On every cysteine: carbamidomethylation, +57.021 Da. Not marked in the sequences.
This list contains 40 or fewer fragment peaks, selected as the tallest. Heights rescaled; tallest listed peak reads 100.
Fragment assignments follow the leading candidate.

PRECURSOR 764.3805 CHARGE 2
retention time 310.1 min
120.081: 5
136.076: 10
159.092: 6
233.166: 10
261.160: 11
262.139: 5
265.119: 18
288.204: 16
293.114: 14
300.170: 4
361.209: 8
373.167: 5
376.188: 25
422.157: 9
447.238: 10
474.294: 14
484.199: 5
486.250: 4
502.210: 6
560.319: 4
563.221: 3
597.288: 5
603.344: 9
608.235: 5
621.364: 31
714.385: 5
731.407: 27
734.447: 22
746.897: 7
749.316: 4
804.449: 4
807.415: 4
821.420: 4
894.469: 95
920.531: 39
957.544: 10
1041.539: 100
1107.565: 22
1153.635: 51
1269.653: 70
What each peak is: 120.081 (immonium F), 136.076 (immonium Y), 159.092 (immonium W), 262.139 (y(2)), 265.119 (a(2)), 293.114 (b(2)), 361.209 (y(3)), 422.157 (b(3)), 447.238 (internal WIF), 474.294 (y(4)), 484.199 (internal EWW-18), 486.250 (internal WWI), 502.210 (internal EWW), 608.235 (b(4)), 621.364 (y(5)), 734.447 (y(6)), 920.531 (y(7))
Candidate peptides:
  YEEWWIFLVDK | 0.99
Precursor mass error: +1.2 ppm
Explained intensity: 30%
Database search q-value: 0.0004
Source protein: DnaJ domain-containing protein (BN1205_073760, B9PKL4)
Species: Toxoplasma gondii
Observed mass: 1526.746 Da
Order not fixed by the main ion series: Y1-E2, D10-K11

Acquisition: Species in the dataset: Homo sapiens and Toxoplasma gondii RH. Sample conditions: strain: RH AP2XII-1 mAID / AP2XI-2 mAID; material: infected human foreskin fibroblast cells; genotype: AP2XII-1 and AP2XI-2 conditional double knockdown (auxin-inducible degron); treatment: indole-3-acetic acid (AP2 depletion); time: 48 h; medium: DMEM with 10% fetal bovine serum. The enzyme used for digestion was trypsin. Data were collected on Q Exactive HF.